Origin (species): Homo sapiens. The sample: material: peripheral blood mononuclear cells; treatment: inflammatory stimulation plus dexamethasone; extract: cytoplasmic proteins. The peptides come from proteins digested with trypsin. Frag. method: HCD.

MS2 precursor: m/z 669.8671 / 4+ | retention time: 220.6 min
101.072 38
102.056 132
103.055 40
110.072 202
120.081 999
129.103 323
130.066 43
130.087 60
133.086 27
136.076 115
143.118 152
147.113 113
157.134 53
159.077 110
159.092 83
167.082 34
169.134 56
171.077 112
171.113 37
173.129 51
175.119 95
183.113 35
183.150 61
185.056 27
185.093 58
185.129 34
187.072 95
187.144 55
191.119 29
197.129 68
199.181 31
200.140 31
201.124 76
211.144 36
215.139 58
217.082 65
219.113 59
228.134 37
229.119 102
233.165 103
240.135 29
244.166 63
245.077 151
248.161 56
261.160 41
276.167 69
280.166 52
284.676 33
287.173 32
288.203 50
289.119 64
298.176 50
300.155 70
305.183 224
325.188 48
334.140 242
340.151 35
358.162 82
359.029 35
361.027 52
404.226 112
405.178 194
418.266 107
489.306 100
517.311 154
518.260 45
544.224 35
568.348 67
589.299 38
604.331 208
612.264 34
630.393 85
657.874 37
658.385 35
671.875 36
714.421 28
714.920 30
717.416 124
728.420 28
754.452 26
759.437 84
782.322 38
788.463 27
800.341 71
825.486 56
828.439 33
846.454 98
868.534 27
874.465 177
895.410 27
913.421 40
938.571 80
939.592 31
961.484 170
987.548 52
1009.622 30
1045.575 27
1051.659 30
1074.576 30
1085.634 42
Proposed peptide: DAFALAKEKAPSIIFIDELDAIGTK [99%]
Mods: none | Precursor error: -1.1 ppm | Explained intensity: 61% | Bonds covered: 18 of 24 | Protein match: 26S proteasome regulatory subunit 6A (PSMC3, P17980) | Organism: Homo sapiens | Order taken from the database: D1-A2, K7-A10, P11-I13
Peaks accounted for: 120.08 (immonium F), 129.10 (y1-H2O), 334.14 (b3), 305.18 (y3), 604.33 (y6), 405.18 (b4), 961.48 (y9), 143.12 (int(IG-CO)), 245.08 (int(DE)), 102.06 (immonium E), 717.42 (y7), 147.11 (y1), 159.08 (a2), 418.27 (y4), 233.17 (int(IF-CO)), 229.12 (int(ID)), 489.31 (y5), 846.45 (y8), 187.07 (b2), 358.16 (int(IDE)), 201.12 (y4-NH3++), 300.16 (int(LDA)), 217.08 (int(DE-CO)), 130.09 (y1-NH3), 219.11 (int(AF)), 185.09 (int(PS)), 248.16 (y2), 157.13 (int(AL-CO)), 280.17 (int(PSI-H2O)), 298.18 (int(PSI)), 518.26 (b5), 261.16 (int(IF)), 589.30 (b6), 171.11 (int(IG)), 671.88 (b13++), 340.15 (int(IDE-H2O)), 185.13 (int(AL)), 167.08 (int(PS-H2O)), 287.17 (y3-H2O), 200.14 (int(AK)), 1074.58 (y10), 191.12 (int(AF-CO)), 728.42 (b14++), 1045.58 (b10)